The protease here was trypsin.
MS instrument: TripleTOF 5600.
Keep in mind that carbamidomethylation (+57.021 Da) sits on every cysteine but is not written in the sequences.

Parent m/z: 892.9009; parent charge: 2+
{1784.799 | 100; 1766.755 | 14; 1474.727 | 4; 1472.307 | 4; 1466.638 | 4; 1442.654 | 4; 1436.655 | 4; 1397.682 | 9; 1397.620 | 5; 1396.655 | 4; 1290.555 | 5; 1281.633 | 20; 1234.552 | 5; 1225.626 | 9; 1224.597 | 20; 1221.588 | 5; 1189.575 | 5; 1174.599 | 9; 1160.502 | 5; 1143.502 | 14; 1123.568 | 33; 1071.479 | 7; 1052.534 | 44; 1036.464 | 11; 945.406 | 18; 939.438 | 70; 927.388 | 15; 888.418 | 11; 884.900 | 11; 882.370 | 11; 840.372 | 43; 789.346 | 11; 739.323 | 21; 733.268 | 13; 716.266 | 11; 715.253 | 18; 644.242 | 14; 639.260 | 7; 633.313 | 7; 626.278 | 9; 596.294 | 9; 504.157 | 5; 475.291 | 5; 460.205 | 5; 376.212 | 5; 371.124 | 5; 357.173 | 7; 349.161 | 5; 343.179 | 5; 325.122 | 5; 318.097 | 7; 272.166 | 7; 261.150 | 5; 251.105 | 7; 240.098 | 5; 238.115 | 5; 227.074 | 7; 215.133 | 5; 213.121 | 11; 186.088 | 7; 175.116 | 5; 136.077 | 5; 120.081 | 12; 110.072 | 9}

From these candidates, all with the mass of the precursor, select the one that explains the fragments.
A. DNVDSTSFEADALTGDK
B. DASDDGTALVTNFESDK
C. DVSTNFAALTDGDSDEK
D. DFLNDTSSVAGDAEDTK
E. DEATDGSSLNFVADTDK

B: DASDDGTALVTNFESDK.

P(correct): 0.90
Peak annotations: {"739.323": "y6+", "840.372": "y7+", "939.438": "y8+", "1052.534": "y9+", "1123.568": "y10+", "1224.597": "y11+", "1281.633": "y12+", "1396.655": "y13+", "504.157": "b5+", "733.268": "b8+", "945.406": "b10+", "1160.502": "b12+", "460.205": "y4-H2O+", "371.124": "b4-H2O+", "715.253": "b8-H2O+", "1290.555": "b13-NH3+", "120.081": "imm(F)"}